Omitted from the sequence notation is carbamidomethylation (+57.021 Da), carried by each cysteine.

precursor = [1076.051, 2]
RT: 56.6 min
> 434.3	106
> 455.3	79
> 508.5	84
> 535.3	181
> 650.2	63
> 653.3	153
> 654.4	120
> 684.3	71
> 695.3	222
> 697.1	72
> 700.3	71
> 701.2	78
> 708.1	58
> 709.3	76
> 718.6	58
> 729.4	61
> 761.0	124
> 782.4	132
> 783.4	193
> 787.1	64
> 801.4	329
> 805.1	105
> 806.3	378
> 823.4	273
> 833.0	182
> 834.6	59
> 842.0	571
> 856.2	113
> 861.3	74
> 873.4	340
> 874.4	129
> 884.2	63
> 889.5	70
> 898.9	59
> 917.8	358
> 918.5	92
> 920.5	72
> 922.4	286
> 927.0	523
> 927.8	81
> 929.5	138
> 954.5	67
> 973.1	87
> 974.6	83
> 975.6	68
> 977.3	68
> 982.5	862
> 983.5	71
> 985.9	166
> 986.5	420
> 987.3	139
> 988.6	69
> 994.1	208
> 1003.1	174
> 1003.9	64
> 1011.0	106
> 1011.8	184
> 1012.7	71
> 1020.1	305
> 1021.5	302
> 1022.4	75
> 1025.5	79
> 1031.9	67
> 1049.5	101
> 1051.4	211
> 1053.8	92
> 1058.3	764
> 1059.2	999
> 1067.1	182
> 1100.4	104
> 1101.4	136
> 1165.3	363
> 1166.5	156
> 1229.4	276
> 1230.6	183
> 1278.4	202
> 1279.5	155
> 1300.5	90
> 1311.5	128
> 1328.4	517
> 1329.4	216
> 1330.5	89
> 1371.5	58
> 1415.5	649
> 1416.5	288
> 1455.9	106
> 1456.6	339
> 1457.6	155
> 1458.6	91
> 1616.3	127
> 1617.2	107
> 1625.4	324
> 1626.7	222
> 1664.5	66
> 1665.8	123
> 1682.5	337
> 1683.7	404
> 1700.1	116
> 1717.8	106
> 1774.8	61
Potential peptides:
#1 LGQGIGPIHLNEVQCTGTEK (99%)
Modifications: only the fixed ones
Formula: C91H151N27O31S
Calculated mass: 2150.0790 Da
Backbone bonds with an ion: 13 of 19
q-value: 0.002
Protein match: Lysyl oxidase homolog 2 (Loxl2, P58022)
Location: 384-403
Assigned peaks: y4 = 434.3, y5 = 535.3, y6 = 695.3, y7 = 823.4, y15²⁺ = 842.0, b9-NH3 = 856.2, b9 = 873.4, b9 13C = 874.4, y8 = 922.4, y17²⁺ = 927.0, b10 = 986.5, b10 13C = 987.3, y9 = 1051.4, precursor-H2O²⁺ = 1067.1, b11 = 1100.4, y10 = 1165.3, b12 = 1229.4, b12 13C = 1230.6, y11 = 1278.4, y11 13C = 1279.5, b13-NH3 = 1311.5, b13 = 1328.4, b13 13C = 1329.4, y12 = 1415.5, y12 13C = 1416.5, b14 = 1456.6, b14 13C = 1457.6, y14 = 1625.4, y15 = 1682.5, y15 13C = 1683.7, b16 = 1717.8, b17 = 1774.8

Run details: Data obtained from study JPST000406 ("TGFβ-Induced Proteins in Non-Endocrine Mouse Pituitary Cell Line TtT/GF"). The sample was sourced from Mus musculus. The sample: strain: TtT/GF; material: cultured cells; silac mix: vehicle (light) and SB431542 TGFβ receptor I inhibitor (heavy); fraction: fraction 9. Enzyme used for proteolysis: trypsin. The spectra were recorded on LTQ Orbitrap. Fragment masses are of low resolution, good to about 0.5 m/z.